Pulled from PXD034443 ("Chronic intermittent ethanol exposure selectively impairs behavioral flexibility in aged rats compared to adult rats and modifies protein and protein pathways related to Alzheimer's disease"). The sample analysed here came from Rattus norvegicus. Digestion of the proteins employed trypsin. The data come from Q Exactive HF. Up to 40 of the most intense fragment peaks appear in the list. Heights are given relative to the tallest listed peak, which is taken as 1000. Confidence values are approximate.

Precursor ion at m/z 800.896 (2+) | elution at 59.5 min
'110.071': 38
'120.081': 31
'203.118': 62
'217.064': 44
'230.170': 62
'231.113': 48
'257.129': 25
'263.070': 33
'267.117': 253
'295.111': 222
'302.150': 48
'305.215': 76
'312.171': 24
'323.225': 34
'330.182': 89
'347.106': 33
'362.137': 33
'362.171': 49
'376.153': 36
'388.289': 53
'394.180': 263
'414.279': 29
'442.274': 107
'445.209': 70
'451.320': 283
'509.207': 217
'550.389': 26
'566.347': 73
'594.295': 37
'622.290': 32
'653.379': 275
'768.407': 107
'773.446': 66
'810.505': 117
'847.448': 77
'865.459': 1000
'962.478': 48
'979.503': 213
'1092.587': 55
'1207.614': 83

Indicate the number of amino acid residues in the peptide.
11 amino acid residues.

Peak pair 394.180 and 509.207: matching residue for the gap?
Observed difference: 115.027. Matching residue: aspartate (D). Residue mass: 115.027.

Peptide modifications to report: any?
Yes; oxidation on M1 and a TMTpro tag on K11.

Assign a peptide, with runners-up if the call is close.
M(+15.99)FVDLNPDSDK(+304.21), probability 0.99

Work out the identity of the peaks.
865.459 → y(5)
451.320 → y(1)
653.379 → y(3)
394.180 → b(3)
267.117 → a(2)
295.111 → b(2)
509.207 → b(4)
979.503 → y(6)
768.407 → y(4)
330.182 → b(3)-CH4SO
1207.614 → y(8)
847.448 → y(5)-H2O
305.215 → whole tag
566.347 → y(2)
445.209 → b(4)-CH4SO
1092.587 → y(7)
362.171 → internal-FVD
962.478 → y(6)-NH3
231.113 → b(2)-CH4SO
594.295 → a(5)
622.290 → b(5)
120.081 → imm. F

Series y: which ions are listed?
y1, y2, y3, y4, y5, y6, y7 and y8.

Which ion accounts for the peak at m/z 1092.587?
m/z 1092.587, ion y(7), the last 7 residues (LNPDSDK), charge 1+.

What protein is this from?
Guanine nucleotide-binding protein subunit alpha-11 (Gna11, Q9JID2), residues 312 to 322 (other genes whose proteins hold it: 2).

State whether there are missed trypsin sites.
Missed sites: 0.